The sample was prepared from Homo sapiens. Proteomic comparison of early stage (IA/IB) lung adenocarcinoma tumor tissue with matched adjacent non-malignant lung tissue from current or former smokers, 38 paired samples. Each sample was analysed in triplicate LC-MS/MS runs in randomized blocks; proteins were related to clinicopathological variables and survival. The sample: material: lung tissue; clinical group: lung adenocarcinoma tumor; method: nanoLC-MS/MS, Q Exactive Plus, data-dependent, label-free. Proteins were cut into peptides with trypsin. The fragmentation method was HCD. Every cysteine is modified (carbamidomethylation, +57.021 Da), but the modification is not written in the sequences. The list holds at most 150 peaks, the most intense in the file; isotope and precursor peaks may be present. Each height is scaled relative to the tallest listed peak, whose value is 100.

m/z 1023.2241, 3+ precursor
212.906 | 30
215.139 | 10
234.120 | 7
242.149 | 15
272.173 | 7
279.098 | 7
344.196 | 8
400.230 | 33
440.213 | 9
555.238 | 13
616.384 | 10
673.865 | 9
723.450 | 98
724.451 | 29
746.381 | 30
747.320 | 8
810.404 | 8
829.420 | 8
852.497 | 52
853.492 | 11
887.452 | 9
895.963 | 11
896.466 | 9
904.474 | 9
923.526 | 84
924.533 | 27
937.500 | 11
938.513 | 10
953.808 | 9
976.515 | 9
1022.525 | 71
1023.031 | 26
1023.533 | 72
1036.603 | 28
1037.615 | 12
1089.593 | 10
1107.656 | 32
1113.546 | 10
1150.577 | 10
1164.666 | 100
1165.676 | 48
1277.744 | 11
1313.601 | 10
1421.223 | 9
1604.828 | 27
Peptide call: KFLNLYGTPDNIDIWIGAIAEPLLPGAR, probable, 90%
Backbone bonds with an ion: 12 of 27
Organism: Homo sapiens
Measured neutral mass: 3066.650 Da
Residues whose order the peaks leave open: K1-L5, Y6-T8, P9-D13, P22-L24, P25-R28
Annotated peaks:
y4 400.230
y7 +PLL 723.450
y8 +E 852.497
y9 +A 923.526
y10 +I 1036.603
y11 +A 1107.656
y12 +G 1164.666
y13 +I 1277.744
b5 616.384
b8 +YGT 937.500
b13(2+) 746.381
b14 +I 1604.828
b15(2+) +W 895.963
b15-NH3(2+) 887.452
int IGA 242.149
int PDNI 440.213
int PDNID 555.238
y7+i 724.451
b15(2+)+i 896.466
y9+i 924.533
y10+i 1037.615
y12+i 1165.676